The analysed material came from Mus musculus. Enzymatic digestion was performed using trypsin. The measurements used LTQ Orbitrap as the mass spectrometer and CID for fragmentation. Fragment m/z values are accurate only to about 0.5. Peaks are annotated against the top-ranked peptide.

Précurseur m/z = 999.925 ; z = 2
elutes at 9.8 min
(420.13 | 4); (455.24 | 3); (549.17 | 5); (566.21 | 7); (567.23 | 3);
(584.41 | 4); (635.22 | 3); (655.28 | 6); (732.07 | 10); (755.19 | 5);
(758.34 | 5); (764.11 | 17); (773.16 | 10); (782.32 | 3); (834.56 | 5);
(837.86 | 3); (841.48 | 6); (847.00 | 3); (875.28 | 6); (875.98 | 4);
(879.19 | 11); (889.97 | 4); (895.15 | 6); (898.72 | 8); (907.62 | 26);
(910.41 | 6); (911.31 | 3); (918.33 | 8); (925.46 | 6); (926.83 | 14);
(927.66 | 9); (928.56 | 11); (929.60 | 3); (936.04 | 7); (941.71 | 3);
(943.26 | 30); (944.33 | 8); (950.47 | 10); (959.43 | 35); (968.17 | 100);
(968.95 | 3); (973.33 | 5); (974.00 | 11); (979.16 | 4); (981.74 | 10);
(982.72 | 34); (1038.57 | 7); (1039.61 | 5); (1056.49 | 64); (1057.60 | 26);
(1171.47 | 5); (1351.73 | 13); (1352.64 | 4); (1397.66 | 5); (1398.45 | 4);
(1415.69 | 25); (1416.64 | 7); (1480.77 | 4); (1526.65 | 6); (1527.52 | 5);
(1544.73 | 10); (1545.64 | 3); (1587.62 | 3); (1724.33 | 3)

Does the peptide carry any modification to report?
Yes, namely oxidation on M8.

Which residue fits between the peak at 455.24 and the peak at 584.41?
The step is 129.17; glutamate (E) has residue mass 129.04 and matches it.

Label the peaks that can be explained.
455.24 is b5, 566.21 is b6-H2O, 584.41 is b6, 655.28 is y5, 764.11 is y14-H2O^2+, 773.16 is y14^2+, 841.48 is y7, 879.19 is y16^2+, 907.62 is y17^2+, 910.41 is y8-H2O, 911.31 is y8-H2O M+1, 925.46 is b9-H2O, 926.83 is b18^2+, 928.56 is y8, 929.60 is y8 M+1, 943.26 is b9, 944.33 is b9 M+1, 1038.57 is y10-H2O, 1056.49 is y10, 1057.60 is y10 M+1, 1171.47 is y11, 1397.66 is y13-H2O, 1415.69 is y13, 1416.64 is y13 M+1, 1526.65 is y14-H2O, 1527.52 is y14-H2O M+1, 1544.73 is y14, 1545.64 is y14 M+1, 1587.62 is b16

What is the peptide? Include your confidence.
GQGPDEPM[Oxidation]DGASGENEHKK
Confidence in the match: high